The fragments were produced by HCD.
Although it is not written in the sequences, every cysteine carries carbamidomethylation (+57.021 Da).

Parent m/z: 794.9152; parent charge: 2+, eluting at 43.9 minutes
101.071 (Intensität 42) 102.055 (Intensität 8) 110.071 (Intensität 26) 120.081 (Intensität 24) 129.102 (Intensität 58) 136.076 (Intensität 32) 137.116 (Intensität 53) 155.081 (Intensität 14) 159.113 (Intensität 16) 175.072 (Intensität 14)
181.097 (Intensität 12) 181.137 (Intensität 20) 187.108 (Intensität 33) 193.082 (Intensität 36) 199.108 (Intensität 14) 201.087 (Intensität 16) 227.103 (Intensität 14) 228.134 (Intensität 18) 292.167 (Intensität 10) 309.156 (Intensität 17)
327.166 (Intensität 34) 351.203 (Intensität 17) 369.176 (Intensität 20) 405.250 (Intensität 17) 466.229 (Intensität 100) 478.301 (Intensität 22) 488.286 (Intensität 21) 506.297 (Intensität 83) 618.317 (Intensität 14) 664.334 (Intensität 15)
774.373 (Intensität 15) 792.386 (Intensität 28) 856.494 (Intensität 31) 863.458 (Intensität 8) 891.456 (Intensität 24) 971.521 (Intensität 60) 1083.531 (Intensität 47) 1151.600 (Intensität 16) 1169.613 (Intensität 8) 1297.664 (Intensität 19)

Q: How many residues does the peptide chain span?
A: Peptide length = 15 residues.

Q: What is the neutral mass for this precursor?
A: 1587.816 Da, i.e. (m/z − 1.00728) × 2.

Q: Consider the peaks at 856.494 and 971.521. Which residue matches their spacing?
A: The spacing of 115.027 matches aspartate (D), whose residue mass is 115.027.

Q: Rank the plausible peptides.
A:
  KYTLPPGVDPTQVSS [confident]

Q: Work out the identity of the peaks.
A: 193.082 y2, 1083.531 y11, 292.167 b2, 506.297 b4, 856.494 b8, 971.521 b9, 1169.613 b11, 175.072 y2-H2O, 488.286 b4-H2O, 1151.600 b11-H2O, 478.301 a4, 309.156 internal-PTQ-H2O, 327.166 internal-PTQ, 351.203 internal-PPGV, 369.176 internal-PGVD, 466.229 internal-PPGVD, 101.071 Q immonium, 136.076 Y immonium

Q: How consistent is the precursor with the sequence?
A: Expected m/z 794.9145; deviation +0.9 ppm.